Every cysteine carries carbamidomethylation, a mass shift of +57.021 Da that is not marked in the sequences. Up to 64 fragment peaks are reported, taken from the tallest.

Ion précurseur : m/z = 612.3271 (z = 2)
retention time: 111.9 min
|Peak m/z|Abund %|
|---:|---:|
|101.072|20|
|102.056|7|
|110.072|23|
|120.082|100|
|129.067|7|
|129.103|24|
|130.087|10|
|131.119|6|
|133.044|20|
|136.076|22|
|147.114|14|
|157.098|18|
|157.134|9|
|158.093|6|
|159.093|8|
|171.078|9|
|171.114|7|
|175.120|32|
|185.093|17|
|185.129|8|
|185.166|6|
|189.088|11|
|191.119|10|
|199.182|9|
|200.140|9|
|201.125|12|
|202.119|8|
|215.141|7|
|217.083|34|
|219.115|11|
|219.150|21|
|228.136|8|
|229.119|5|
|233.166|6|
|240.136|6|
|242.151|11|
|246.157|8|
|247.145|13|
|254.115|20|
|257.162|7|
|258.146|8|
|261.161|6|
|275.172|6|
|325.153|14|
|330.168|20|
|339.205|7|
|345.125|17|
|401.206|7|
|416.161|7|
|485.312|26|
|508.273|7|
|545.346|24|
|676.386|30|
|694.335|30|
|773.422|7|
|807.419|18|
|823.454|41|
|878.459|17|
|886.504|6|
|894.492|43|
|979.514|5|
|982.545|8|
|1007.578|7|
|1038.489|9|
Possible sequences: {"TDIAFMGTLVR": "confident"}
Modified residues: none | Formula: C54H90N14O16S | Monoisotopic mass: 1222.6380 Da | Mass error: +1.3 ppm | Bonds covered: 6 of 10 | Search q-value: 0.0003 | Taxon: Candida albicans | Neutral mass: 1222.640 Da | Order not fixed by the main ion series: T1-D2, G7-V10
Matched peaks: {"Imm-F": 120.082, "y1-NH3": 158.093, "y1": 175.120, "a2": 189.088, "b2": 217.083, "y2-NH3": 257.162, "b3": 330.168, "b4": 401.206, "y5": 545.346, "y6": 676.386, "y7": 823.454, "y8": 894.492, "y9": 1007.578}

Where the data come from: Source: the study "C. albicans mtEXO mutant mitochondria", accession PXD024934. Taxon: Candida albicans. Sample conditions: material: isolated mitochondria; extract: FASP trypsin digest. The digestion used trypsin. Recorded with HCD fragmentation (instrument: LTQ Orbitrap Elite).